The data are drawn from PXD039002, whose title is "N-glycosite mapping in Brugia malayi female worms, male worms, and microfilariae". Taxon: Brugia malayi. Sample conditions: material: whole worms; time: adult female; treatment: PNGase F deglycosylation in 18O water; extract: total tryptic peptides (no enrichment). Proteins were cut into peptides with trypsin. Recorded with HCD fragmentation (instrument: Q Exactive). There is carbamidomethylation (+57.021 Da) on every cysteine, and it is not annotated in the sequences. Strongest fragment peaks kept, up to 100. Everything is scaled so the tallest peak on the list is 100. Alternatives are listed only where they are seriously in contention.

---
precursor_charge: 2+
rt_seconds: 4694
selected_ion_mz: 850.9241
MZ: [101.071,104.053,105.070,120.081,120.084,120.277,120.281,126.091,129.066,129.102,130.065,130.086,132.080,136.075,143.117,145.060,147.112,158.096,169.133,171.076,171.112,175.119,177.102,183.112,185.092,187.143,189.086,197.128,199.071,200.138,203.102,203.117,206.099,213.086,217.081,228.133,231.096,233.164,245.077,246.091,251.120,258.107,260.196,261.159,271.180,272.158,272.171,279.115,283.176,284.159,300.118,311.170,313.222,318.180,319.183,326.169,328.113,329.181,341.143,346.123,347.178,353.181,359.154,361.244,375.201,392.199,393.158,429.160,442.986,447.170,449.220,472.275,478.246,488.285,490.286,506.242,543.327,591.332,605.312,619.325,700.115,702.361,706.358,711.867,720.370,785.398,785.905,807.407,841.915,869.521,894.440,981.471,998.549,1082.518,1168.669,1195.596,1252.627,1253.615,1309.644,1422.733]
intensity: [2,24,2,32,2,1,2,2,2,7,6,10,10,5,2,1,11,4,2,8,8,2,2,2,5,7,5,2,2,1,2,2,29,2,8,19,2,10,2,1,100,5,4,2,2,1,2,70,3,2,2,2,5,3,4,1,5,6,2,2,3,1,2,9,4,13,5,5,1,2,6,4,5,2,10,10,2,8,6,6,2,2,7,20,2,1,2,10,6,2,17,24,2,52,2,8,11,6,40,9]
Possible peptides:
  MFIGGLTSSTTDETLK (confidence 99%)
Elemental formula: C73H121N17O27S; Theoretical neutral mass: 1699.8339 Da; Cleavages seen: 15 of 15; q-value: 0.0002; Measured neutral mass: 1699.834 Da; Order taken from the database: none
Fragment annotation: a2 = 251.12, b2 = 279.12, y10 = 1082.52, y13 = 1309.64, immonium F = 120.08, immonium M = 104.05, y9 = 981.47, y14++ = 711.87, int. IGG = 228.13, b9 = 894.44, b3 = 392.20, y12 = 1252.63, y1 = 147.11, b5 = 506.24, b8 = 807.41, y4 = 490.29, int. FI-CO = 233.16, y1-NH3 = 130.09, y14 = 1422.73, y3 = 361.24, a6 = 591.33, int. TD = 217.08, int. TS-H2O = 171.08, int. IG = 171.11, y11 = 1195.60, y1-H2O = 129.10, y6 = 706.36, b6 = 619.33, int. GGLT = 329.18, p-H2O++ = 841.92, y5 = 605.31, b4 = 449.22, a5 = 478.25, int. TS = 189.09, int. TT-H2O = 185.09, int. TDE-H2O = 328.11, y4-H2O = 472.28, y2 = 260.20, int. FIGG = 375.20, int. FIG = 318.18, int. TDE = 346.12, int. DE = 245.08, b7-H2O = 702.36, int. FI = 261.16, b7 = 720.37, int. IG-CO = 143.12, int. TTDE = 447.17, y15++ M+1 = 785.91, int. TD-H2O = 199.07, int. ET-H2O = 213.09, int. ET = 231.10, int. TT = 203.10, y15++ = 785.40, int. GLT = 272.16